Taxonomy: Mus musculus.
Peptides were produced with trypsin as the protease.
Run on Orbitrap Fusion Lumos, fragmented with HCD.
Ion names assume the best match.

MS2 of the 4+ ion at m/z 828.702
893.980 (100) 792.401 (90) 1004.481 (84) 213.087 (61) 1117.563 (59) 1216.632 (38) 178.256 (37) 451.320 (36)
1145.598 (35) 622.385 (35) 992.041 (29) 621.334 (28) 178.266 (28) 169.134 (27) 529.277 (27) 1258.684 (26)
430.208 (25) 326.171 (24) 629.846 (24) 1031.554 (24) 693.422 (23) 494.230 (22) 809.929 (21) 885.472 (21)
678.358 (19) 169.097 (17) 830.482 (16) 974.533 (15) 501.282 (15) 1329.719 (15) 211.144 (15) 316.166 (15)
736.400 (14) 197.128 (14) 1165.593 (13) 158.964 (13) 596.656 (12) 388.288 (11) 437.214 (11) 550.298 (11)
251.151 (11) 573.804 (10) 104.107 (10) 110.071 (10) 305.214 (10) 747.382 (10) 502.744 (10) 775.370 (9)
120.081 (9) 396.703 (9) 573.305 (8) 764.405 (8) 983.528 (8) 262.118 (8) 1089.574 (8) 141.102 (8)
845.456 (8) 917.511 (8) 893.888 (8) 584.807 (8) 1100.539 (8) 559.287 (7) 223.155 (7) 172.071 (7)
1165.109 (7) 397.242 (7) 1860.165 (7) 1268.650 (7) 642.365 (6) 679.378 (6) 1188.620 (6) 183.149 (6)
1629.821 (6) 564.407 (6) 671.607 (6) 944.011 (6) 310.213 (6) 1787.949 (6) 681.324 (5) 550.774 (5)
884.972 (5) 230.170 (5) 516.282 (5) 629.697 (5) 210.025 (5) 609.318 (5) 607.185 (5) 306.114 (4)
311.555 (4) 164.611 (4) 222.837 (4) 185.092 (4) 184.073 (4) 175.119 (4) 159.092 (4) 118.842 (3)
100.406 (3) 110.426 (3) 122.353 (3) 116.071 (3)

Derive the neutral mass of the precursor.
3310.779 Da, the result of (m/z minus 1.00728) times 4.

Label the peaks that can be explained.
451.320 y1 +K[TMTpro]
622.385 y3 +GN
693.422 y4 +A
830.482 y5 +H
917.511 y6 +S
974.533 y7 +G
1031.554 y8 +G
516.282 y8^2
1145.598 y9 +N
573.305 y9^2
1258.684 y10 +I
629.846 y10^2
679.378 y11^2 +V
736.400 y12^2 +N
809.929 y13^2 +F
845.456 y14^2 +A
893.980 y15^2 +P
992.041 y17^2 +PV
251.151 b2 +HI
437.214 b4 +AD
550.298 b5 +L
621.334 b6 +A
678.358 b7 +G
792.401 b8 +N
396.703 b8^2
1004.481 b10 +PD
502.744 b10^2
1117.563 b11 +L
559.287 b11^2
1216.632 b12 +V
1329.719 b13 +L
884.972 y15-H2O^2
885.472 y15-NH3^2
983.528 y17-NH3^2
775.370 b8-NH3
494.230 b10-NH3^2
1100.539 b11-NH3
550.774 b11-NH3^2
223.155 a2
764.405 a8
1089.574 a11
141.102 int(PA-CO)
169.097 int(PA)
169.134 int(PV-CO)
172.071 int(GN)
183.149 int(LP-CO)
185.092 int(PD-CO)
197.128 int(PV)
211.144 int(LP)
213.087 int(PD)
262.118 int(FN)
310.213 int(VLP)
316.166 int(PAF)
326.171 int(PDL)
430.208 int(PAFN)
529.277 int(PAFNV)
642.365 int(PAFNVI)
110.071 imm H
120.081 imm F
305.214 intact tag
573.804 y9^2+i

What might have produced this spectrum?
* HIADLAGNPDLVLPVPAFNVINGGSHAGNK[TMTpro] (99%)

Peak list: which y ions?
y1, y3, y4, y5, y6, y7, y8, y9, y10, y11, y12, y13, y14, y15 and y17.

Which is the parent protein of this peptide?
Beta-enolase (Eno3, P21550), residues 133 to 162.

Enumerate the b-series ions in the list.
b2, b4, b5, b6, b7, b8, b10, b11, b12 and b13.

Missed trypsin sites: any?
None.